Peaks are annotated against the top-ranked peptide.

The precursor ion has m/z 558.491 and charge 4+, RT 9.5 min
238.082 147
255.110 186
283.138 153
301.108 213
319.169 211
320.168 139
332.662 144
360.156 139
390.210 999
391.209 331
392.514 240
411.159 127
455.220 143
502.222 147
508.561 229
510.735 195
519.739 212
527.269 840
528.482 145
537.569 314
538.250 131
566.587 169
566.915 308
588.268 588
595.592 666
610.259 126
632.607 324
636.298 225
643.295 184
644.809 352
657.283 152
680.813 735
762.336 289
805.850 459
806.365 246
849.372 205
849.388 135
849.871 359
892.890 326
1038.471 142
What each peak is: 390.210 -> y4, 527.269 -> y5, 680.813 -> y13++, 595.592 -> y17+++, 588.268 -> y11++, 805.850 -> y15++, 849.871 -> y16++ 13C, 892.890 -> y17++, 537.569 -> y15+++, 762.336 -> y14++, 392.514 -> y11+++, 508.561 -> y14+++, 519.739 -> y10++, 319.169 -> y3, 849.372 -> y16++, 510.735 -> y10-H2O++, 643.295 -> y12-H2O++, 566.587 -> y16+++, 657.283 -> y19+++, 332.662 -> y6++, 455.220 -> y9++, 1038.471 -> y10
Best candidate: SSSGQSSSYGQHESASHHASGR (confidence 99%)
PTMs: none
Formula: C87H131N33O37
Backbone bonds with an ion: 13 of 21
Species: Homo sapiens
Observed mass: 2229.935 Da
Termini: one end was not made by the enzyme
Residues whose order the peaks leave open: G4-Q5, G10-Q11, S14-S16, S20-R22

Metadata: The sample derives from Homo sapiens. Conditions of this sample: strain: FreeStyle 293-F; material: cells; treatment: vehicle (DMSO); time: 10 min. Protease: trypsin.